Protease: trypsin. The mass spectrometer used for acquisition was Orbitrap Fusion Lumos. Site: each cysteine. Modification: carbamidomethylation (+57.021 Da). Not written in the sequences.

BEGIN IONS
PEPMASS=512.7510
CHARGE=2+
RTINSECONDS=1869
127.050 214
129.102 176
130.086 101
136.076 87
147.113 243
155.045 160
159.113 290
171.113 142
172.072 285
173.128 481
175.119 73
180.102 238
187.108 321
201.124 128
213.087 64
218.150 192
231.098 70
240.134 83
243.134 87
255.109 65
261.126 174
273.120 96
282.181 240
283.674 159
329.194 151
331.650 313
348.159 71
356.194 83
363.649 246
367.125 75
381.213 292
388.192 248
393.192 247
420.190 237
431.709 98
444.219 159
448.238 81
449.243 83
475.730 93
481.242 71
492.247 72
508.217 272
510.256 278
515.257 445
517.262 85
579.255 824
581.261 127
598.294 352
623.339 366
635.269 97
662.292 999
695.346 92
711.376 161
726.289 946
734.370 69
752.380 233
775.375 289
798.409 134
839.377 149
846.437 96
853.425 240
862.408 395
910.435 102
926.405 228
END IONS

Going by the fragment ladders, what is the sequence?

With a charge of 2+, the precursor at m/z 512.7510 amounts to 1023.487 Da as a neutral molecule.

y-ion ladder, read starting at the C-terminus, from H2O plus a proton (19.018):
y1 147.113: +128.095 = K
y2 218.150: +71.037 = A
y3 381.213: +163.063 = Y
y4 510.256: +129.043 = E
y5 623.339: +113.083 = L/I
y6 752.380: +129.041 = E
y7 853.425: +101.045 = T
Delta mass, final y ion to intact peptide (MH+): 171.07 = a gap consistent with G + N

Starting from a proton (1.007), the b series reads from the N-terminus:
b2 172.072: +171.065 = a gap consistent with G + N
b3 273.120: +101.048 = T

These singly charged ions give only part of the sequence: (171.065 Da)TELEYAK. Any L could be I.

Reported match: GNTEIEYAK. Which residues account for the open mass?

- GN: calculated 171.064, observed 171.065
Whole peptide: calculated 1023.487 Da, measured 1023.487.

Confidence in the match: 0.99
Marked peaks: y1-H2O (129.102), y1-NH3 (130.086), Imm-Y (136.076), y1 (147.113), b2-NH3 (155.045), b2 (172.072), y2-NH3 (201.124), y2 (218.150), b3-H2O (255.109), b3 (273.120), y3 (381.213), y8-NH3 2+ (475.730), y4-H2O (492.247), y4 (510.256), y5 (623.339), y6-H2O (734.370), y6 (752.380), y7 (853.425)